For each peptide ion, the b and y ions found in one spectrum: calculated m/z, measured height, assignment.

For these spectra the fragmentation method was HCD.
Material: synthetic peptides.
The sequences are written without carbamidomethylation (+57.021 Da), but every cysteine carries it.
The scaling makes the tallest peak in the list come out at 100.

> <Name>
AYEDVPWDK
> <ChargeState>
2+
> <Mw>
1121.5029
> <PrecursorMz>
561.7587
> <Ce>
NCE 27
#ProductMz	INTENSITY	Ion
147.11	3	y1
235.11	47	b2
262.14	6	y2
273.14	1	y4++
364.15	5	b3
448.22	5	y3
479.18	11	b4
526.24	12	y8++
545.27	76	y4
578.25	4	b5
644.34	23	y5
759.37	42	y6
888.41	100	y7
1051.47	5	y8

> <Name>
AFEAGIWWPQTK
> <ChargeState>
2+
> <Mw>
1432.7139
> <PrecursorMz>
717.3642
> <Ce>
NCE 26
#ProductMz	INTENSITY	Ion
147.11	3	y1
219.11	37	b2
248.16	6	y2
348.16	27	b3
376.22	3	y3
419.19	9	b4
423.22	2	y6++
473.27	100	y4
476.21	17	b5
589.30	16	b6
608.31	2	y10++
659.35	40	y5
681.85	1	y11++
775.38	11	b7
845.43	73	y6
958.51	13	y7
961.46	9	b8
1015.54	43	y8
1086.57	30	y9
1215.62	16	y10

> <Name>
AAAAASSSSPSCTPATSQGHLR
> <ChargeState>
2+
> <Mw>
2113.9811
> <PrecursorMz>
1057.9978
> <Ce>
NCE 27
#ProductMz	INTENSITY	Ion
175.12	9	y1
214.12	12	b3
285.16	20	b4
288.20	8	y2
356.19	15	b5
425.26	5	y3
443.22	8	b6
482.28	10	y4
530.26	11	b7
610.34	7	y5
617.29	7	b8
697.37	16	y6
704.32	9	b9
706.34	11	y13++
793.37	6	y15++
798.42	11	y7
836.89	12	y16++
880.41	22	y17++
915.92	18	y18++
951.44	18	y19++
966.51	63	y9
986.96	14	y20++
1022.48	3	y21++
1048.44	6	b12
1067.56	20	y10
1149.48	6	b13
1227.59	8	y11
1314.62	7	y12
1411.67	100	y13
1418.62	5	b16
1498.71	26	y14
1585.74	23	y15
1672.77	14	y16
1759.80	14	y17
1830.84	3	y18